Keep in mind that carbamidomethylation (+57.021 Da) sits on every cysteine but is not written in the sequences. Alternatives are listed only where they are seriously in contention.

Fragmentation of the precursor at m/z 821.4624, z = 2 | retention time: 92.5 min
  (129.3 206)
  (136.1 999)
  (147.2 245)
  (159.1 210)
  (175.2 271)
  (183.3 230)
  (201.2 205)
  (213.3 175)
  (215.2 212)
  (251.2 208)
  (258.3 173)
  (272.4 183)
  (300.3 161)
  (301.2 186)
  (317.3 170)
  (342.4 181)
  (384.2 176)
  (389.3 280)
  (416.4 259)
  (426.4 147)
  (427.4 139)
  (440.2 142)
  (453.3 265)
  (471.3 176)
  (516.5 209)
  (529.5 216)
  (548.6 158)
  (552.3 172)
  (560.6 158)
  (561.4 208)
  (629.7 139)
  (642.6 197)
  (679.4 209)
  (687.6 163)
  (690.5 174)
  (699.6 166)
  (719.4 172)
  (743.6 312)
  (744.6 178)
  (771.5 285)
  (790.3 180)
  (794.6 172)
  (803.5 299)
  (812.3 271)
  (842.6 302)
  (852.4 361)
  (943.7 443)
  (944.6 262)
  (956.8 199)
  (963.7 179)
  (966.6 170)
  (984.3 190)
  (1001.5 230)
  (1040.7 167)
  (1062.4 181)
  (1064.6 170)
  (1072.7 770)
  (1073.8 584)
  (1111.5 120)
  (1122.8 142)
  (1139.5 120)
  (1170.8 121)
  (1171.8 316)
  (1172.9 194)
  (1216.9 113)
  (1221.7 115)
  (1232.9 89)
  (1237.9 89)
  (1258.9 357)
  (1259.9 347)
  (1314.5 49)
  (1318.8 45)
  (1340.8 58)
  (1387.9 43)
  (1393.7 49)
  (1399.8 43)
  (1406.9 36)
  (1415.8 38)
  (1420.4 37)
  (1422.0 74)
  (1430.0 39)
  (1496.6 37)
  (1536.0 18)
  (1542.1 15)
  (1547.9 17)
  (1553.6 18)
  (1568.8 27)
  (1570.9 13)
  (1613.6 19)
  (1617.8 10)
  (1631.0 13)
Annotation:
- y1, 147.2
- y3, 317.3
- y4, 416.4
- y5, 529.5
- y6, 642.6
- y7, 743.6
- y8, 842.6
- y9, 943.7
- y10, 1072.7
- y11, 1171.8
- y12, 1258.9
- y13, 1422.0
- b3, 384.2
- b4, 471.3
- y1-H2O, 129.3
- y3-NH3, 300.3
- b4-H2O, 453.3
- b5-H2O, 552.3
- imm(Y), 136.1
- y7+i, 744.6
- y9+i, 944.6
- y10+i, 1073.8
- y11+i, 1172.9
- y12+i, 1259.9
Peptide call: GYYSVETVTLLVGLK
Confidence: 0.99
Modified residues: none; Molecular formula: C77H124N16O23; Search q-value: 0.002; Stretches of unproven order: G1-Y2, G13-L14

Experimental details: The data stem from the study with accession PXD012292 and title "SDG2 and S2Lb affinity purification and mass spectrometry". Derived from Arabidopsis thaliana. Recorded for this sample: material: seedlings; time: 10 days old. Peptides were generated by digestion with trypsin. The mass spectrometer used for acquisition was Orbitrap Fusion. Fragment masses are of low resolution, good to about 0.5 m/z.